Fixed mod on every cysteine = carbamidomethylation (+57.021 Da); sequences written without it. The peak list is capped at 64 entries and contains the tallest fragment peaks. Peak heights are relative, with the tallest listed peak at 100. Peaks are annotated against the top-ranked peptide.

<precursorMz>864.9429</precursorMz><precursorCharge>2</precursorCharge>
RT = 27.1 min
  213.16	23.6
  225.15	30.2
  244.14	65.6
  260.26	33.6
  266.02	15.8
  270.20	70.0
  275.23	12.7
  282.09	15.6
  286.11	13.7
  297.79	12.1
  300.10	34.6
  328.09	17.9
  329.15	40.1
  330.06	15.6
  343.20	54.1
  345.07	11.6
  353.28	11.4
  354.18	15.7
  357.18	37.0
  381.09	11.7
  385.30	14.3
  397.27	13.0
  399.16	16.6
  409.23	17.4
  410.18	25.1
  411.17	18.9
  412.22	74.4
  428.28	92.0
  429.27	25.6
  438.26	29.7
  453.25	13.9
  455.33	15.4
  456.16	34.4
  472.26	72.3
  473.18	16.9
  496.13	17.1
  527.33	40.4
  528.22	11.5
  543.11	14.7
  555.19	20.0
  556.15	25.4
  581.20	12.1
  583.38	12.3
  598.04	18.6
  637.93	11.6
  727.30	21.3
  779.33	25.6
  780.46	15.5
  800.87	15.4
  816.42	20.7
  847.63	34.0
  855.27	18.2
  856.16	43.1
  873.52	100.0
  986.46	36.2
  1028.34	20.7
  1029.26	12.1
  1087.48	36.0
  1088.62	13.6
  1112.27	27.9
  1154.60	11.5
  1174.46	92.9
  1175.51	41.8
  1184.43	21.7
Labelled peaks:
y2 275.23
b3 286.11
b4 343.20
y3 412.22
b5-H2O 438.26
b5 456.16
y4 527.33
y4 isotope 528.22
b6 555.19
y7 816.42
precursor-H2O++ 856.16
y8 873.52
y9 986.46
y10 1087.48
y10 isotope 1088.62
y11 1174.46
y11 isotope 1175.51
b13-H2O 1184.43
Best hit: VGEGIVSTIGSSDN(deam)HKK (confidence 0.99)
Modifications: deamidation on N14
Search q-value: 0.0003
Protein: Flotillin-like protein FloA (floA, P54466)
Position in protein: 176-192
Taxon: Bacillus subtilis
Neutral mass: 1727.871 Da
Stretches of unproven order: V1-E3, S11-D13

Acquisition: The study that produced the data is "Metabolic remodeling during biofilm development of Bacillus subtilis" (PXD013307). The sample under study is from Bacillus subtilis subsp. subtilis NCIB 3610 = ATCC 6051 = DSM 10. Experimental condition: strain: NCIB 3610; material: pellicle biofilm cells; time: 28 h. The protease here was trypsin. The fragmentation method was HCD. The fragment scans are low resolution (about ±0.5 m/z).